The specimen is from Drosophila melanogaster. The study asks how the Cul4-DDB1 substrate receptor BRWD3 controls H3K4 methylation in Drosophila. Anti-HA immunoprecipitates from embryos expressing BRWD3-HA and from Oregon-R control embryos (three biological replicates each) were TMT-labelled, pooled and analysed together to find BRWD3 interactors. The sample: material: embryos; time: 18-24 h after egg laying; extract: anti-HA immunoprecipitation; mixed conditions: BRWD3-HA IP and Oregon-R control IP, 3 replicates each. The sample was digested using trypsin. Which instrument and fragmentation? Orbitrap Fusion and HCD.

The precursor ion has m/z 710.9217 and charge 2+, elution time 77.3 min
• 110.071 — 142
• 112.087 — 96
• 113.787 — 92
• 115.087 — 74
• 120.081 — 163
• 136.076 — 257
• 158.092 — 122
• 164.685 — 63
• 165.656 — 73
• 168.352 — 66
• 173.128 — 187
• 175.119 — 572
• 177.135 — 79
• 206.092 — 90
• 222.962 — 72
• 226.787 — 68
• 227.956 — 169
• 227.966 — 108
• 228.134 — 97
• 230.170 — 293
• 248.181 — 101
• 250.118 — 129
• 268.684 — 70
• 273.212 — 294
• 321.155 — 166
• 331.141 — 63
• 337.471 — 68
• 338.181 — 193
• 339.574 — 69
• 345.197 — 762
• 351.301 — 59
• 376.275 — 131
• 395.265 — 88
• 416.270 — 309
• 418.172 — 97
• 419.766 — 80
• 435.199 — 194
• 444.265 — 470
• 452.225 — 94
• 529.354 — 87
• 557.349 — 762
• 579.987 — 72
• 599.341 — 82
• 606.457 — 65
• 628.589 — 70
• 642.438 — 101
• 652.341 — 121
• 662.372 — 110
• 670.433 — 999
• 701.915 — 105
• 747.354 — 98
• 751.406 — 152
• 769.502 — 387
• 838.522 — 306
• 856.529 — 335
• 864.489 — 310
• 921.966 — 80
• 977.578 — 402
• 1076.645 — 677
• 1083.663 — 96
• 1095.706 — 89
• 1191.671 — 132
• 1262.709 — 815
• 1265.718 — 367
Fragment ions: y1 +R = 175.119, y2 +Y = 338.181, y3 +N = 452.225, y5 +SI = 652.341, y6 +V = 751.406, y7 +L = 864.489, y8 +L = 977.578, y9 +V = 1076.645, b1 +(tmt)-D = 345.197, b2 +V = 444.265, b3 +L = 557.349, b4 +L = 670.433, b5 +V = 769.502, b6 +S = 856.529, b8 +IN = 1083.663, y1-NH3 = 158.092, y2-NH3 = 321.155, y3-NH3 = 435.199, b6-H2O = 838.522, a2 = 416.270, a3 = 529.354, a4 = 642.438, p-H2O++ = 701.915, internal IN = 228.134, imm. R-NH3 = 112.087, imm. Y = 136.076, tag ion = 230.170
Peptide: (tmt)-DVLLVSINYR - very high, 99%
PTMs: a TMT 6/10/11-plex tag on the N-terminus
Chemical formula: C62[13C]4H110N15[15N]O18
Calculated monoisotopic mass: 1419.8289 Da
Mass error: -0.0 ppm
Explained intensity: 64%
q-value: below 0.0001
From protein: Glutactin (Glt, P33438)
Position in protein: 187-196
Organism: Drosophila melanogaster
Precursor neutral mass: 1419.829 Da
Residues the ladder does not order: none